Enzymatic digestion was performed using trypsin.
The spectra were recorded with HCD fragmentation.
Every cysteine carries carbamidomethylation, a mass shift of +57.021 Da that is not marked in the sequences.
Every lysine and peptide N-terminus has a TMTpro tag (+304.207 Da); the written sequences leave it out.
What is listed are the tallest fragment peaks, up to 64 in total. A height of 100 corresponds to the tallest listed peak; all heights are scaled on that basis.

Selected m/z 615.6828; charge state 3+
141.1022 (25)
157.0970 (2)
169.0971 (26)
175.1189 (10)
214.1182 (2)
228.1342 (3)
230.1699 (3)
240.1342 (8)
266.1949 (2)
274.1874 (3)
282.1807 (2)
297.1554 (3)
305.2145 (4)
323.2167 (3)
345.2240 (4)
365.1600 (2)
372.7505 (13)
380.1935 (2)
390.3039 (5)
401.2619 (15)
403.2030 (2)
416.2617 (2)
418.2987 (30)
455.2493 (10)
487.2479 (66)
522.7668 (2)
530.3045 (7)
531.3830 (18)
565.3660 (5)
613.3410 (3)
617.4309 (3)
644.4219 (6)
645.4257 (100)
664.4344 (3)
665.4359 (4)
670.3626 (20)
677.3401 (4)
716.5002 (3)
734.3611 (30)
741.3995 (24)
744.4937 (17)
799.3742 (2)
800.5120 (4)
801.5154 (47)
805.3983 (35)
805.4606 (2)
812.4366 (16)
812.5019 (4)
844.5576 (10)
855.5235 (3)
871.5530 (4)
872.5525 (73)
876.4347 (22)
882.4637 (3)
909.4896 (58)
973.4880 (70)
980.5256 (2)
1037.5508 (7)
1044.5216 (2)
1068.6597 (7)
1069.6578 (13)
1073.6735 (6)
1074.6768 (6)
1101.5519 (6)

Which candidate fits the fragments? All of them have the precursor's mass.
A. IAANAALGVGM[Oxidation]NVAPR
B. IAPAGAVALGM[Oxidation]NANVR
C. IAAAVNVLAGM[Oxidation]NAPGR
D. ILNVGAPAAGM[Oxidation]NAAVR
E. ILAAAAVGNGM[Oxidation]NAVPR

D, i.e. ILNVGAPAAGM[Oxidation]NAAVR.

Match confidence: confident, 99%
Peak labels:
ion	m/z
int. AP-CO	141.1022
int. VG	157.0970
int. AP	169.0971
y1	175.1189
int. NV	214.1182
int. LN	228.1342
int. APA	240.1342
y2	274.1874
int. GAPA	297.1554
tag ion	305.2145
y3	345.2240
a1	390.3039
y8²⁺	403.2030
y4	416.2617
b1	418.2987
y10-CH4SO²⁺	455.2493
y10²⁺	487.2479
y11²⁺	522.7668
y5	530.3045
b2	531.3830
y6-CH4SO	613.3410
a3	617.4309
b3	645.4257
y7-CH4SO	670.3626
y6	677.3401
a4	716.5002
y7	734.3611
y8-CH4SO	741.3995
b4	744.4937
b5	801.5154
y8	805.3983
y9-CH4SO	812.4366
a6	844.5576
b6-NH3	855.5235
b6	872.5525
y9	876.4347
y10-CH4SO	909.4896
y10	973.4880
y11-CH4SO	980.5256
y12-CH4SO	1037.5508
y11	1044.5216
y12	1101.5519